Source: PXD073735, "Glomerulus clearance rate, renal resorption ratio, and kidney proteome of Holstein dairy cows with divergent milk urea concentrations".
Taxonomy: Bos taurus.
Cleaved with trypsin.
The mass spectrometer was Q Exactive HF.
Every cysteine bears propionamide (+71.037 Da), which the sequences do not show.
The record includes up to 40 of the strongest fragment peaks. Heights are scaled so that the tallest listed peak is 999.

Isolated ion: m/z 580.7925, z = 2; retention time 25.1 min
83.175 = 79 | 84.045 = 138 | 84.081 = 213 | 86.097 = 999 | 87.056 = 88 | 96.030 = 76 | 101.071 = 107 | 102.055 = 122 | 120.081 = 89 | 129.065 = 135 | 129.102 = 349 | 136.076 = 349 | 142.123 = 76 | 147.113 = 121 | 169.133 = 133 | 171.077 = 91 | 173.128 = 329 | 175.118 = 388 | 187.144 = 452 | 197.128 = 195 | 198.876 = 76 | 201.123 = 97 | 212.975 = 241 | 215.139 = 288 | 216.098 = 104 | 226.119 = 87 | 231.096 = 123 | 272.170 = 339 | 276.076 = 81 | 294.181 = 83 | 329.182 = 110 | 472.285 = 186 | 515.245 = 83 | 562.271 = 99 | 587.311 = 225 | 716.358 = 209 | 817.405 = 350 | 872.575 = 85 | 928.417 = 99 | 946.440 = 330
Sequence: LTETEDTVPR, 99%
Modified residues: none | Chemical formula: C48H81N13O20 | Theoretical neutral mass: 1159.5721 Da | Matched intensity: 62% | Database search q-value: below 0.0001 | Protein match: Anoctamin (ANO9, A0A3Q1LNC2) | Organism: Bos taurus | Measured neutral mass: 1159.570 Da | Order not fixed by the main ion series: L1-T2, T7-V8
Marked peaks: 86.10 [imm. L/I], 187.14 [a2], 175.12 [y1], 817.41 [y7], 272.17 [y2], 946.44 [y8], 173.13 [TV-CO internal], 215.14 [b2], 587.31 [y5], 716.36 [y6], 197.13 [b2-H2O], 472.29 [y4], 84.05 [imm. E-H2O], 231.10 [TE internal], 102.06 [imm. E], 201.12 [TV internal], 515.25 [y9-H2O++]